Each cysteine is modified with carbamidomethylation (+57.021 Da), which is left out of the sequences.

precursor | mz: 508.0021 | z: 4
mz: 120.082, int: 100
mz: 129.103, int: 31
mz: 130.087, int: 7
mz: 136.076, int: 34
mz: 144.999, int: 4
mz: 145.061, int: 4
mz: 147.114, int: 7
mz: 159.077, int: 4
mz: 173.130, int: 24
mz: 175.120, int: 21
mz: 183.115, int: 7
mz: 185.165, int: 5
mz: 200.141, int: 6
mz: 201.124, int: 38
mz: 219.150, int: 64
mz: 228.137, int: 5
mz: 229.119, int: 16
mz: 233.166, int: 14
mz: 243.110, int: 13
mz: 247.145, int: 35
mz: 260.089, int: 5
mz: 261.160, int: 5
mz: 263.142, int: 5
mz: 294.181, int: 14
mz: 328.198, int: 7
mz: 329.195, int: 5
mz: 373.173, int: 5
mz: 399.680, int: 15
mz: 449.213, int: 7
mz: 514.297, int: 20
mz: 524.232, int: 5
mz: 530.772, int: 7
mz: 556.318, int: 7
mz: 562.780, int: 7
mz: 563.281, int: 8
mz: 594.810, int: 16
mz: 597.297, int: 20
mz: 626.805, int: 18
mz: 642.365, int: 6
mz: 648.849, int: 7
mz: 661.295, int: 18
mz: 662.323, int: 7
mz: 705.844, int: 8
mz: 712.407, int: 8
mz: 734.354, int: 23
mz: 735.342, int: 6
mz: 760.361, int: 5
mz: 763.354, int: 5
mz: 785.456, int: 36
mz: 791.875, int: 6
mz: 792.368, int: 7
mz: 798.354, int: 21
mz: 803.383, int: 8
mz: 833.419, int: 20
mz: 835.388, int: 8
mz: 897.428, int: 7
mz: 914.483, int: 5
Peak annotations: y1 at 175.120, y4 at 524.232, y5 at 661.295, y6 at 798.354, y6^2+ at 399.680, y7 at 897.428, y7^2+ at 449.213, y9^2+ at 562.780, y11^2+ at 626.805, y12^2+ at 662.323, y13^2+ at 705.844, y14^2+ at 763.354, y15^2+ at 791.875, y16^2+ at 835.388, b2 at 247.145, y3-CH4SO at 329.195, y5-CH4SO at 597.297, y6-CH4SO at 734.354, y7-CH4SO at 833.419, y11-CH4SO^2+ at 594.810, y16-CH4SO^2+ at 803.383, a2 at 219.150, internal SG at 145.061, internal SA at 159.077, internal LS-CO at 173.130, internal LS-H2O at 183.115, internal NI-CO at 200.141, internal LS at 201.124, internal NI at 228.137, internal FL-CO at 233.166, internal GAN at 243.110, internal SGD at 260.089, internal FL at 261.160, internal LSGD at 373.173, immonium F at 120.082, y9^2+ 13C at 563.281
Putative IDs:
- VFLSGDSAGANIVHHMAM[Oxidation]R 55%
- VFLSGDSAGANIVHHM[Oxidation]AMR 45%
Too few site-determining ions to place the modification firmly.

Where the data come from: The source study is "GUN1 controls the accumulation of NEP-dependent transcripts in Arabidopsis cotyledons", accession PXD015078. Material from Arabidopsis thaliana was analysed. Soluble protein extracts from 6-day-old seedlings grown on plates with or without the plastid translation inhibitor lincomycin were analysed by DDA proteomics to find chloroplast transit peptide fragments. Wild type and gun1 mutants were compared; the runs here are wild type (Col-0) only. Recorded for this sample: strain: Col-0; genotype: wild type; material: seedlings (cotyledons); treatment: none (no lincomycin); time: 6 days after sowing; extract: soluble protein fraction. Cleavage enzyme: trypsin. The data come from Q Exactive.